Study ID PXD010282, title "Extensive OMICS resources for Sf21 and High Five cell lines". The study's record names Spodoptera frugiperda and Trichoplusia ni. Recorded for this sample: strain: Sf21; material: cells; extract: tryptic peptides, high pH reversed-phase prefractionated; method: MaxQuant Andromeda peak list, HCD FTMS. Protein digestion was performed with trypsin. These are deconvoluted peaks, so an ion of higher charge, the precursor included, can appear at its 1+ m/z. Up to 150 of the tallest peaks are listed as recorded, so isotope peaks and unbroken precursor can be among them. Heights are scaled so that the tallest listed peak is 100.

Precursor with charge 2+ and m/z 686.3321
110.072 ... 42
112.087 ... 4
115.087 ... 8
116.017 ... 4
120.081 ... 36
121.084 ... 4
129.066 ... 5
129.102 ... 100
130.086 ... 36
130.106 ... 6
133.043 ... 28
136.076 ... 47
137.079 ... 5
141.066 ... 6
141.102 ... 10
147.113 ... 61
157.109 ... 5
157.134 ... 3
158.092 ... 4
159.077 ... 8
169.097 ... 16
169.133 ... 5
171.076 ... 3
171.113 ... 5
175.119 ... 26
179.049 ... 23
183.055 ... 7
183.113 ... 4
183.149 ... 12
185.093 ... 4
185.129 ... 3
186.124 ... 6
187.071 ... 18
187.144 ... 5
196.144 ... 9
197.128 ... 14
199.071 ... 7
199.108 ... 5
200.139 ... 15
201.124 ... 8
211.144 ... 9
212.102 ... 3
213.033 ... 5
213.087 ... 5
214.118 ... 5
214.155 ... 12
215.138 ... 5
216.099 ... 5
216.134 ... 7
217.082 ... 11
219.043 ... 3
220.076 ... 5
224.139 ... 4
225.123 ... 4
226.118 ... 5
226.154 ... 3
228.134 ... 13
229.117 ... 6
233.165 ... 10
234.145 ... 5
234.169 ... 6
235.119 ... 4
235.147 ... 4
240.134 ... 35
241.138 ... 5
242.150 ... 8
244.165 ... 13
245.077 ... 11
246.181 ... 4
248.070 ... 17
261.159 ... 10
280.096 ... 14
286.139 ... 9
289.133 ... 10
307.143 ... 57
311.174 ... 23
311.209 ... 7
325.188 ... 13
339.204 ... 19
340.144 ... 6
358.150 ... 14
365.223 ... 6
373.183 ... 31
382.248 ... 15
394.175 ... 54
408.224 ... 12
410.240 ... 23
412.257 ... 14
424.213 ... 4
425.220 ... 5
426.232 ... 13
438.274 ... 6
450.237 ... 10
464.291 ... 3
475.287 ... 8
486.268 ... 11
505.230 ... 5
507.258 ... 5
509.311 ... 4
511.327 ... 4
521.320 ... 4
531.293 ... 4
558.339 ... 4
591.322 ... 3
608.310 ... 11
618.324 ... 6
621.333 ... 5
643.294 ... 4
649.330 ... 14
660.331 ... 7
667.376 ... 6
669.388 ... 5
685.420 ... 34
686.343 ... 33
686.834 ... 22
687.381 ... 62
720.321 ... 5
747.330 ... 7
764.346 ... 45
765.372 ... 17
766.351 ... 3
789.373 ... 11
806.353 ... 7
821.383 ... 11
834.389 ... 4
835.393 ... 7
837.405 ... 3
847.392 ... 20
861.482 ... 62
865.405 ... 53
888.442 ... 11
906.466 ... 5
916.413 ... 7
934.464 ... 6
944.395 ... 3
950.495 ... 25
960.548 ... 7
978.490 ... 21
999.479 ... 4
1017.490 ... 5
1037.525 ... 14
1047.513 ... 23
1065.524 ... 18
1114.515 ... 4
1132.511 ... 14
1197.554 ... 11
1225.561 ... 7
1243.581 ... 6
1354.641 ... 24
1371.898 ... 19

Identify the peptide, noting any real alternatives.
RTDLYDTISC[+57.0215]K (confident, 99%)

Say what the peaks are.
112.09 -> imm R-NH3, 129.10 -> y1-H2O, 130.09 -> y1-NH3, 130.11 -> y1-H2O iso1, 133.04 -> imm C(cam), 136.08 -> imm Y, 137.08 -> imm Y iso1, 147.11 -> y1, 289.13 -> y2-H2O, 307.14 -> y2, 373.18 -> b3, 394.18 -> y3, 486.27 -> b4, 507.26 -> y4, 608.31 -> y5, 621.33 -> a5, 649.33 -> b5, 747.33 -> b6-NH3, 837.41 -> a7, 847.39 -> b7-H2O, 865.41 -> b7, 950.50 -> a8, 978.49 -> b8, 999.48 -> y8, 1037.53 -> a9, 1047.51 -> b9-H2O, 1065.52 -> b9, 1114.52 -> y9, 1197.55 -> y10-H2O, 1225.56 -> b10